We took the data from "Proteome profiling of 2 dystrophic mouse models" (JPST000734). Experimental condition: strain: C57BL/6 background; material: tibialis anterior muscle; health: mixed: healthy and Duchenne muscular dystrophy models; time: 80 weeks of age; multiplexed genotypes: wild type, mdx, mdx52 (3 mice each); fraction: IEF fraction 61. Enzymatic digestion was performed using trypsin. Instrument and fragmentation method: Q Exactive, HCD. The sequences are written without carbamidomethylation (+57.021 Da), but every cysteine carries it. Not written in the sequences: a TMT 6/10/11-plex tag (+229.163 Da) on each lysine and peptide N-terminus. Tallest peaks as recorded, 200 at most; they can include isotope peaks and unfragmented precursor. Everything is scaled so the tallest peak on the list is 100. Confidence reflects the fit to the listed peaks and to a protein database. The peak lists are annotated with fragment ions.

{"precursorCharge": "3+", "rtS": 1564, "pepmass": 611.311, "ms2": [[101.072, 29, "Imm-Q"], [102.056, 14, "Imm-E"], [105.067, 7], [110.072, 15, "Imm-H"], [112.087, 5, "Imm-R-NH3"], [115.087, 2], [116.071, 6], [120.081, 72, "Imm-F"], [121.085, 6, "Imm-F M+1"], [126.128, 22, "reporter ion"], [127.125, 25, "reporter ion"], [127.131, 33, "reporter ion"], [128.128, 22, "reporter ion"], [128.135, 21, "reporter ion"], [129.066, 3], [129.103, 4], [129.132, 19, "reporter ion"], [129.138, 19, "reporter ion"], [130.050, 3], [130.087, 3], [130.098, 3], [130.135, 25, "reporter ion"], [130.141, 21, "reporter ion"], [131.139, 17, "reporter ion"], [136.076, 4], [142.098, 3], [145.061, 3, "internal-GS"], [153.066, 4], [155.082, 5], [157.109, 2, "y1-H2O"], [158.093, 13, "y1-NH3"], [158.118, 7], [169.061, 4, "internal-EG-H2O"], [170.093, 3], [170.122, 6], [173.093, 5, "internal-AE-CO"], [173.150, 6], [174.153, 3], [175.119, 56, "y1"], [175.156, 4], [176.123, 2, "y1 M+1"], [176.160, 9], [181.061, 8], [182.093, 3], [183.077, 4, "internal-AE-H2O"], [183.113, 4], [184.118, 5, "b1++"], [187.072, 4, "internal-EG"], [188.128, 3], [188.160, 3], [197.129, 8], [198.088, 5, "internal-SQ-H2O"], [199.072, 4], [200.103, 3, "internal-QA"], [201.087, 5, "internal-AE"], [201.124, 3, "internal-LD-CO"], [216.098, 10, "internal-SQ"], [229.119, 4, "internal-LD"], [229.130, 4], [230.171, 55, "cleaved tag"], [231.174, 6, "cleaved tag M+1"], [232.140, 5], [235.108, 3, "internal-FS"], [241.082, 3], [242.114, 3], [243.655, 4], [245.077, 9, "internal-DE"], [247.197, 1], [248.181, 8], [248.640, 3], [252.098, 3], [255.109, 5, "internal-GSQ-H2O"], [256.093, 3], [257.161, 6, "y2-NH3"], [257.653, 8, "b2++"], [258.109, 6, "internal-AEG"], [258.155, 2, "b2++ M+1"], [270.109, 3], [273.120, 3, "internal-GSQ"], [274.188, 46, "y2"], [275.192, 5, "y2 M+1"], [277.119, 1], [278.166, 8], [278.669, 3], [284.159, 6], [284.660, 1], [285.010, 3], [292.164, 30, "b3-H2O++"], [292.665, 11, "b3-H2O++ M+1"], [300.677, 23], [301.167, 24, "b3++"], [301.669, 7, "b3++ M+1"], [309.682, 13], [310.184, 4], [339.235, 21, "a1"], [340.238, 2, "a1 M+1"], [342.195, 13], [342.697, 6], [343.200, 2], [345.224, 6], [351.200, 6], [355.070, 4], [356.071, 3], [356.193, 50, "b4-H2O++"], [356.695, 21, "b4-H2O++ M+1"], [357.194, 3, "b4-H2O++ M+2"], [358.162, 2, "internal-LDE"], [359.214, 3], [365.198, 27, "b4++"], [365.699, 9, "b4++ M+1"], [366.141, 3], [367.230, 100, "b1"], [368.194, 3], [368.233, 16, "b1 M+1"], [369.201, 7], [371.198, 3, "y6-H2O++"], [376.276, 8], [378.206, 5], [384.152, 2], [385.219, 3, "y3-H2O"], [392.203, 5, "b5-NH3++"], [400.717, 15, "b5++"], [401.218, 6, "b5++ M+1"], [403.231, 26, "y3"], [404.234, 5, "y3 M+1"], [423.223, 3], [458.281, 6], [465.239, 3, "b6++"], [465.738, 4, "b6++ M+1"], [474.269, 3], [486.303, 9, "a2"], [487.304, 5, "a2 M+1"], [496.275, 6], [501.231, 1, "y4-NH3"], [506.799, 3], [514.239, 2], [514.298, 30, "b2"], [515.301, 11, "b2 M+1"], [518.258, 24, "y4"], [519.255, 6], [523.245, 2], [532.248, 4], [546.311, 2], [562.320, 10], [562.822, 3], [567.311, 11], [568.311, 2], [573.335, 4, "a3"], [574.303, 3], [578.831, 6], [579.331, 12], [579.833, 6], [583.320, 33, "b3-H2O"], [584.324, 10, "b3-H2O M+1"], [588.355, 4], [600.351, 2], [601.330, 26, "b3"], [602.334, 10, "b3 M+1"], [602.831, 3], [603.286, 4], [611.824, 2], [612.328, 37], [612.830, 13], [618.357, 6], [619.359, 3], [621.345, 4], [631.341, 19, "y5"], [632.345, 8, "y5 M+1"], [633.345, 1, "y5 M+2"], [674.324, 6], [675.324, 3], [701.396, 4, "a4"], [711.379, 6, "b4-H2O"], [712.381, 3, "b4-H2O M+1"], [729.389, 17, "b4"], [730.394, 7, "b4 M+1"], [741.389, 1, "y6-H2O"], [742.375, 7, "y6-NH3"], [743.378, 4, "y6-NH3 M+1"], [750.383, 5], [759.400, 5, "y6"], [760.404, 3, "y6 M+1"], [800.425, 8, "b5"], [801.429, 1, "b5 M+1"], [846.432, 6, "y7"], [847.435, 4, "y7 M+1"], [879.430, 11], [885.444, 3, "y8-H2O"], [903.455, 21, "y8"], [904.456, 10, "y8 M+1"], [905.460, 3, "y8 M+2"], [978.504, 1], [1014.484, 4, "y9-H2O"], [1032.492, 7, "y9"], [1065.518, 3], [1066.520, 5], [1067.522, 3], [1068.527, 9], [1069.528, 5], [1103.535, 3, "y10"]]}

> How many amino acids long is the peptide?
Residue count: 14.

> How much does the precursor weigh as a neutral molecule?
The neutral mass is 1830.911 Da, from (m/z − 1.00728) × 3.

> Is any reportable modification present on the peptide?
No, there is none to report.

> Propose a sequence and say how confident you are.
- HFSQAEGSQLDEVR [very high, 99%]

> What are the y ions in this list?
y1, y2, y3, y4, y5, y6, y7, y8, y9 and y10.

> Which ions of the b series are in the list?
b1, b2, b3, b4, b5 and b6.